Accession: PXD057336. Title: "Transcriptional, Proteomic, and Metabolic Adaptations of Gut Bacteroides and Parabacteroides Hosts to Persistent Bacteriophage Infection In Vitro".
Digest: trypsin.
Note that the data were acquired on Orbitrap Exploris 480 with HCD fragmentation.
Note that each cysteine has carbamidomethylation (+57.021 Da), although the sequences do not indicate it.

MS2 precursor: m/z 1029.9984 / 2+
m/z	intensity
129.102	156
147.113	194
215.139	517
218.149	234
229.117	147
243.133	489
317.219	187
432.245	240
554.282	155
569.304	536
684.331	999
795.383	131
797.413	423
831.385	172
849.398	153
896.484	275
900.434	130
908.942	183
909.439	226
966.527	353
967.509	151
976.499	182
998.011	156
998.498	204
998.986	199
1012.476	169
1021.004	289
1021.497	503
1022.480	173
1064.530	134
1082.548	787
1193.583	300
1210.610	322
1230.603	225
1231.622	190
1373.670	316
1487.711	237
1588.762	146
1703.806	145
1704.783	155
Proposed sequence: EILDTNYQGEVIN(+0.98)HDVAK, probability 0.99
Modified residues: deamidation on N13 | Theoretical neutral mass: 2057.9906 Da | Mass error: -4.0 ppm | Intensity explained: 76% | Bonds covered: 14 of 17 | Neutral mass: 2057.982 Da | Order not shown by the fragments: E1-I2, L3-D4, G9-E10
Explained peaks:
| m/z | ion |
|---|---|
| 147.11 | y1 |
| 218.15 | y2 |
| 317.22 | y3 |
| 432.25 | y4 |
| 569.30 | y5 |
| 684.33 | y6 |
| 797.41 | y7 |
| 896.48 | y8 |
| 1082.55 | y10 |
| 1210.61 | y11 |
| 1373.67 | y12 |
| 1487.71 | y13 |
| 1588.76 | y14 |
| 908.94 | y16++ |
| 243.13 | b2 |
| 849.40 | b7 |
| 129.10 | y1-H2O |
| 1064.53 | y10-H2O |
| 1193.58 | y11-NH3 |
| 554.28 | b5-H2O |
| 831.39 | b7-H2O |
| 215.14 | a2 |
| 1021.00 | precursor-H2O++ |
| 1021.50 | precursor-NH3++ |
| 229.12 | internal LD |
| 909.44 | y16++ isotope |